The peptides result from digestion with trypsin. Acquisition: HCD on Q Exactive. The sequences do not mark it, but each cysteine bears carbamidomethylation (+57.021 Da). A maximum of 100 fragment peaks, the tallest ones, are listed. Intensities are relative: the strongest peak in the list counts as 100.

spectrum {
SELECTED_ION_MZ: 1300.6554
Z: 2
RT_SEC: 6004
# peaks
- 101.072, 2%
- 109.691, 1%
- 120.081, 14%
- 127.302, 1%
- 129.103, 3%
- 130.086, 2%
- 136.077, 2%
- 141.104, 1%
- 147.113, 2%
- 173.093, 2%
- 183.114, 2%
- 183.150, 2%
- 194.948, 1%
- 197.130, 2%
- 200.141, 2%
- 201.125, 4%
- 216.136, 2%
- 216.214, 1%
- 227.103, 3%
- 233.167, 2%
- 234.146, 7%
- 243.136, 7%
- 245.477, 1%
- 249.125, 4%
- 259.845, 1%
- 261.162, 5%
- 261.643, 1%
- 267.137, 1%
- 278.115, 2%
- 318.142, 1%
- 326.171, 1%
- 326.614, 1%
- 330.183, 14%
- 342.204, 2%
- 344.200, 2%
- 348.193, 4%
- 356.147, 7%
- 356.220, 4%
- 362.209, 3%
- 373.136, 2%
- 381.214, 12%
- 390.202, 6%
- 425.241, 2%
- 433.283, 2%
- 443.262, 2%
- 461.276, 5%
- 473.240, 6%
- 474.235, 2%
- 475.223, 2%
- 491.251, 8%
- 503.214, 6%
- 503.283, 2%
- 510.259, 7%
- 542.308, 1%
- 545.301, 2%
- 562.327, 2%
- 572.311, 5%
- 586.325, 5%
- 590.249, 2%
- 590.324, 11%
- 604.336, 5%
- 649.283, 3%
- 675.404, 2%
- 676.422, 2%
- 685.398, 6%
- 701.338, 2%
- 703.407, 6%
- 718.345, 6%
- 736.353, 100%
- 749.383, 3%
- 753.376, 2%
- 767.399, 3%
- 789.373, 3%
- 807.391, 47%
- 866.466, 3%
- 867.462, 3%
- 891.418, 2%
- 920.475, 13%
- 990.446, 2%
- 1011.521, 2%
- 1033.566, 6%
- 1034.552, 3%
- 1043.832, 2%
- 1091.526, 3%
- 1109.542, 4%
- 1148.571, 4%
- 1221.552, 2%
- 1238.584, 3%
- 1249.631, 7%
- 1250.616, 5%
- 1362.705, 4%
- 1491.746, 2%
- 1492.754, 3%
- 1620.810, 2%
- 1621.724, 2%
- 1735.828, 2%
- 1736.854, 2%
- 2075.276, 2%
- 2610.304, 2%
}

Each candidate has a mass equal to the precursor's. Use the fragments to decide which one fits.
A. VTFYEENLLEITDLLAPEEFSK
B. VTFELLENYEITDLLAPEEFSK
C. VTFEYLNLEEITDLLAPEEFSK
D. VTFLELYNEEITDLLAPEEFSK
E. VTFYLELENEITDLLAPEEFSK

Answer D: VTFLELYNEEITDLLAPEEFSK.

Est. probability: 99%
Marked peaks:
120.081  imm. F
129.103  y1-H2O
130.086  y1-NH3
136.077  imm. Y
147.113  y1
183.114  b2-H2O
201.125  b2
216.136  y2-H2O
227.103  int(PE)
233.167  int(FL-CO)
234.146  y2
243.136  int(LE)
249.125  int(TF)
261.162  int(FL)
278.115  int(YN)
330.183  b3-H2O
342.204  int(DLL)
344.200  int(TFL-H2O)
348.193  b3
356.147  int(PEE)
356.220  int(LEL)
362.209  int(TFL)
373.136  int(NEE)
381.214  y3
390.202  int(FLE)
433.283  a4
443.262  b4-H2O
461.276  b4
491.251  int(TFLE)
503.214  int(PEEF)
510.259  y4
562.327  a5
572.311  b5-H2O
590.249  int(PEEFS)
590.324  b5
685.398  b6-H2O
703.407  b6
718.345  y6-H2O
736.353  y6
789.373  y7-H2O
807.391  y7
866.466  b7
867.462  b7 13C
920.475  y8
1033.566  y9
1091.526  b9-H2O
1109.542  b9
1148.571  y10
1221.552  b10-NH3
1238.584  b10
1249.631  y11
1362.705  y12
1491.746  y13
1492.754  y13 13C
1620.810  y14